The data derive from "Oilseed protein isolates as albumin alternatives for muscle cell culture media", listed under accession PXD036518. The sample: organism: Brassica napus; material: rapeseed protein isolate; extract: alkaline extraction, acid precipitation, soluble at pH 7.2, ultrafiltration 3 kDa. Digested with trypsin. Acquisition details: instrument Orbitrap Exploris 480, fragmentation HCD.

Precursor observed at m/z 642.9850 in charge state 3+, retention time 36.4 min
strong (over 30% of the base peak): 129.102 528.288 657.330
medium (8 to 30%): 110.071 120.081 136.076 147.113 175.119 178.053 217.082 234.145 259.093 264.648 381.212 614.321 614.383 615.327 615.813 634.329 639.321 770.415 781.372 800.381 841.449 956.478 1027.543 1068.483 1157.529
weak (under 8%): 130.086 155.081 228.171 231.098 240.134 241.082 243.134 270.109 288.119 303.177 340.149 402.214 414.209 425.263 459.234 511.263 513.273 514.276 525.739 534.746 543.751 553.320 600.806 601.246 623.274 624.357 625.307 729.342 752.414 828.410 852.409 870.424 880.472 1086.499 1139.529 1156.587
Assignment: EEVKPSEATDAIEPQQR
Confidence: secure, 99%
Next best: n/a
Formula: C80H131N23O32; Precursor mass error: +0.1 ppm; Intensity explained: 55%; Cleavages seen: 9 of 16; Measured neutral mass: 1925.933 Da; Stretches of unproven order: V3-A8, P14-Q15
Labelled peaks: y1+ 175.119, internal SE 217.082, internal VK 228.171, a2+ 231.098, b2-H2O+ 241.082, internal IE 243.134, b2+ 259.093, y4++ 264.648, internal SEA-H2O 270.109, internal SEA 288.119, y2+ 303.177, b3-H2O+ 340.149, y3-NH3+ 414.209, y4-NH3+ 511.263, y4+ 528.288, b10-H2O++ 534.746, b10++ 543.751, internal PSEATD 601.246, y5-H2O+ 639.321, y5+ 657.330, y6+ 770.415, b7-H2O+ 781.372, y7+ 841.449, b8-H2O+ 852.409, b8+ 870.424, y8+ 956.478, b10-H2O+ 1068.483, b10+ 1086.499, b11-H2O+ 1139.529, b11+ 1157.529